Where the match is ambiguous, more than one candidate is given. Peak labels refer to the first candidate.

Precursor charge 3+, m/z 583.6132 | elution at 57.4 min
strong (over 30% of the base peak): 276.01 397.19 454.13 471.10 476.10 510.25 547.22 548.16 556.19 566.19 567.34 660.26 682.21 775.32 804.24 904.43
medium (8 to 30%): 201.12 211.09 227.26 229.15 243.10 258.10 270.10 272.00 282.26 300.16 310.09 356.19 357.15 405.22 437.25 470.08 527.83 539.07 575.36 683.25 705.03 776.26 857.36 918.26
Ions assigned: y2 (276.01), y3 (405.22), y4 (476.10), y5 (547.22), y6 (660.26), y7 (775.32), y8 (904.43), b3 (270.10), b5 (454.13), b7 (682.21), y2-H2O (258.10)
Match: GDPIADLYEDIAAEEK, probability 0.99
PTMs: none | Formula: C76H117N17O30 | Calculated mass: 1747.8152 Da | Bonds covered: 10 of 15 | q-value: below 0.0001 | Protein match: Protein CotJC (cotJC, Q45538) | Observed mass: 1747.818 Da | Stretches of unproven order: G1-P3, I4-A5, D6-L7, E15-K16

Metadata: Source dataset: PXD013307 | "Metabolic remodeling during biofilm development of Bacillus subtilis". This sample is of Bacillus subtilis subsp. subtilis NCIB 3610 = ATCC 6051 = DSM 10 origin. Sample conditions: strain: NCIB 3610; material: pellicle biofilm cells; time: 32 h. Enzyme used for proteolysis: trypsin. Fragmentation was carried out by HCD. Expect fragment mass errors of up to 0.5 m/z.